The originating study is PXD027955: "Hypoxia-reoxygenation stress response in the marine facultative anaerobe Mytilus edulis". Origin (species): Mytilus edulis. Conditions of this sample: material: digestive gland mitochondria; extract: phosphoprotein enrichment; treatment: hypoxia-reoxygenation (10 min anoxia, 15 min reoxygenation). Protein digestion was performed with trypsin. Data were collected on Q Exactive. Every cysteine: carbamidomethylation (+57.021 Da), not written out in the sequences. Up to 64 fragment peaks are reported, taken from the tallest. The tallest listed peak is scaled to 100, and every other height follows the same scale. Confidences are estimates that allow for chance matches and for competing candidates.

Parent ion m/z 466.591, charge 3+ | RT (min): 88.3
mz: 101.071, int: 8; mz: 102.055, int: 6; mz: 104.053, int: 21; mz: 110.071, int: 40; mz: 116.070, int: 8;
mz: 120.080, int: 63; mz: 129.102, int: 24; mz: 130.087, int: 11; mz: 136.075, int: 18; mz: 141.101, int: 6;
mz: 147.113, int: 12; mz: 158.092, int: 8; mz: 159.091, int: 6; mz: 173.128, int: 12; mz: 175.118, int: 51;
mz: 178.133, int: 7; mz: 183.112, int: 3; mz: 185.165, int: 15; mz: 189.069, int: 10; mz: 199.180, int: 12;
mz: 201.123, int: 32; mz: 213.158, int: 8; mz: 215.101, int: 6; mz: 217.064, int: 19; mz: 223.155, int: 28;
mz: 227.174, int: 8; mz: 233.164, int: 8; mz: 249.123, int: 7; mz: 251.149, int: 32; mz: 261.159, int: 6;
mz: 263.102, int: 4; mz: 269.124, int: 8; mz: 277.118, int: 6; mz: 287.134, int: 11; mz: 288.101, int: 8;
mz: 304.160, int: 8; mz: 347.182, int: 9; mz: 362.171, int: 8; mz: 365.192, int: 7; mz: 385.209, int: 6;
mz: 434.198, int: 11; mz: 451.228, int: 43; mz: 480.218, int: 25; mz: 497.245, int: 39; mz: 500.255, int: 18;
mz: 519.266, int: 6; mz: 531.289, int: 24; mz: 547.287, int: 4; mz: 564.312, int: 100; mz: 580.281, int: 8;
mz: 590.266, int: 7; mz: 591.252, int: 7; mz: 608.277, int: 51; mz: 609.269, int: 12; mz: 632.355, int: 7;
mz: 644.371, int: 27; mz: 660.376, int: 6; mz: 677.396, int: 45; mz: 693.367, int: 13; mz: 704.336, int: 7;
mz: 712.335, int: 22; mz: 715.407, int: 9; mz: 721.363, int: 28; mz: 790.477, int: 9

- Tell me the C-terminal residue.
  It is arginine (R).

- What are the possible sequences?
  {"HINDQLILFER": "99%"}

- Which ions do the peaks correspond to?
  175.12 -> y1+ | 304.16 -> y2+ | 451.23 -> y3+ | 564.31 -> y4+ | 677.40 -> y5+ | 790.48 -> y6+ | 251.15 -> b2+ | 365.19 -> b3+ | 480.22 -> b4+ | 608.28 -> b5+ | 721.36 -> b6+ | 158.09 -> y1-NH3+ | 287.13 -> y2-NH3+ | 434.20 -> y3-NH3+ | 547.29 -> y4-NH3+ | 660.38 -> y5-NH3+ | 347.18 -> b3-H2O+ | 590.27 -> b5-H2O+ | 591.25 -> b5-NH3+ | 704.34 -> b6-NH3+ | 223.16 -> a2+ | 580.28 -> a5+ | 693.37 -> a6+ | 199.18 -> LI-CO internal | 227.17 -> LI internal | 233.16 -> LF-CO internal | 249.12 -> FE-CO internal | 261.16 -> LF internal | 277.12 -> FE internal | 101.07 -> Q immonium | 102.06 -> E immonium | 110.07 -> H immonium | 120.08 -> F immonium

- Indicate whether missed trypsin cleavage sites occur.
  No site was missed.

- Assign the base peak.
  m/z 564.312 corresponds to y4+, i.e. the last 4 residues (LFER), charge 1+.

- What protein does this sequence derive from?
  glutamate carboxypeptidase II (MEDL_49716, A0A8S3TTS9), residues 686 to 696.

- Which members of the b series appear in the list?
  b2, b3, b4, b5 and b6.